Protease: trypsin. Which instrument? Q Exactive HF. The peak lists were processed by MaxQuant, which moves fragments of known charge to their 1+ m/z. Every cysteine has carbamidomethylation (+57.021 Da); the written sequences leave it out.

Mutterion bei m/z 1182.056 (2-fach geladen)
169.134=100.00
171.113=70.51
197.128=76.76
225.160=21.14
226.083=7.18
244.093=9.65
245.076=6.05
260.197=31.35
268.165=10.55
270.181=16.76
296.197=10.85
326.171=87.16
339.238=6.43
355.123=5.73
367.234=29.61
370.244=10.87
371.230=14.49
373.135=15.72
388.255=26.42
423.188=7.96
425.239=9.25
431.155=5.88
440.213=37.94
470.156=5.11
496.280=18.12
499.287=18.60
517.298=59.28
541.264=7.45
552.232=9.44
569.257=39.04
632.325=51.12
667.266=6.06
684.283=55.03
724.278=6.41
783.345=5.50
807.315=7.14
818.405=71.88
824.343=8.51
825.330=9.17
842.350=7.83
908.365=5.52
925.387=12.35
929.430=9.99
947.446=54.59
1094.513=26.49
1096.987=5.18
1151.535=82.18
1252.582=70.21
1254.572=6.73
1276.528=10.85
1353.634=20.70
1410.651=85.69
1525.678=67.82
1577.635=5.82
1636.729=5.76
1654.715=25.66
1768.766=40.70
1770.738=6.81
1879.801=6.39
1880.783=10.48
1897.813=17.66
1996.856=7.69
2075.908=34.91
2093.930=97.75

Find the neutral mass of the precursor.
2362.097 Da, from (m/z − 1.00728) × 2.

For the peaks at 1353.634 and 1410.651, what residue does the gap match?
Gap 57.017: glycine (G), residue mass 57.021.

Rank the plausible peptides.
VAVPVENEDGTTGFEWDEQLK [99%]

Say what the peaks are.
internal VP-28: 169.134
y18: 2093.930
internal PVE: 326.171
y12: 1410.651
y9: 1151.535
internal VP: 197.128
y6: 818.405
b2: 171.113
y10: 1252.582
y13: 1525.678
y4: 517.298
internal PVENED: 684.283
y7: 947.446
y5: 632.325
y15: 1768.766
internal PVENE: 569.257
internal PVEN: 440.213
y18-18: 2075.908
y2: 260.197
b4: 367.234
y8: 1094.513
y3: 388.255
y14: 1654.715
y11: 1353.634
y4-18: 499.287
y16: 1897.813
b3: 270.181
internal ENE: 373.135
y3-17: 371.230
y3-18: 370.244
internal VPV: 296.197
internal AVP: 268.165
y16-17: 1880.783
y7-18: 929.430
internal EN: 244.093
internal VPVE: 425.239
internal EN-18: 226.083
a4: 339.238
y16-18: 1879.801
internal ED: 245.076
internal EWD: 431.155
internal ENE-18: 355.123

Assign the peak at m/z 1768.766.
You are looking at y15 at m/z 1768.766, which corresponds to the last 15 residues (NEDGTTGFEWDEQLK), charge 1+.

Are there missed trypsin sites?
It has none.

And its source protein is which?
Acetyltransferase component of pyruvate dehydrogenase complex (BJF96_g5500, A0A366Q4P0), residues 404 to 424.